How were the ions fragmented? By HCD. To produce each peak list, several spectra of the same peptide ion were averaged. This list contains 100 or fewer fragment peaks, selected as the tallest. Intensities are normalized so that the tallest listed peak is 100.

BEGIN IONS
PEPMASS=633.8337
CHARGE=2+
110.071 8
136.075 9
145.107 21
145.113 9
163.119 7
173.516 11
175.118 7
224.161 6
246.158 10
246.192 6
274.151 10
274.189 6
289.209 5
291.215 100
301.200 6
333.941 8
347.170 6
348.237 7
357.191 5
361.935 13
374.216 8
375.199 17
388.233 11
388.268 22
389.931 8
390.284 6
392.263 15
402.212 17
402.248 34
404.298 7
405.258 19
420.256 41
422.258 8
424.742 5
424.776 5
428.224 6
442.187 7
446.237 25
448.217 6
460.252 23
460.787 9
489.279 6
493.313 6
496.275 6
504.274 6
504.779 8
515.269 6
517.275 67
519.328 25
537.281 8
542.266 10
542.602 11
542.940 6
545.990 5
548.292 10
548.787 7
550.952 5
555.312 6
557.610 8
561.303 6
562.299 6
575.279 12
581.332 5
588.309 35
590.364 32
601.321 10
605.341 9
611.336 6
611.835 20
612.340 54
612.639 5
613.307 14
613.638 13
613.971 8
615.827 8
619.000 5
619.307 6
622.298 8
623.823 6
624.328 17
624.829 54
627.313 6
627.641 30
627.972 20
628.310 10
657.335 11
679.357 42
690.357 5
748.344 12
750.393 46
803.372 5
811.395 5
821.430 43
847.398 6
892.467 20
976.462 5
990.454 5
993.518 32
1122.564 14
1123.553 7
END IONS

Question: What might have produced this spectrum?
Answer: [+144.1021]-ETAAAC[+57.0215]VEK[+144.1021]
Confidence in the match: very high

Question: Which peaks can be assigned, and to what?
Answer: 145.107 cleaved tag, 246.158 a1, 274.151 b1, 274.189 y1-NH3, 291.215 y1, 357.191 b2-H2O, 375.199 b2, 402.212 y6-H2O 2+, 402.248 y2-H2O, 420.256 y2, 428.224 b3-H2O, 446.237 b3, 489.279 a4, 517.275 b4, 519.328 y3, 588.309 b5, 624.829 parent-H2O 2+, 679.357 y4, 748.344 b6, 750.393 y5, 821.430 y6, 892.467 y7, 976.462 b8, 993.518 y8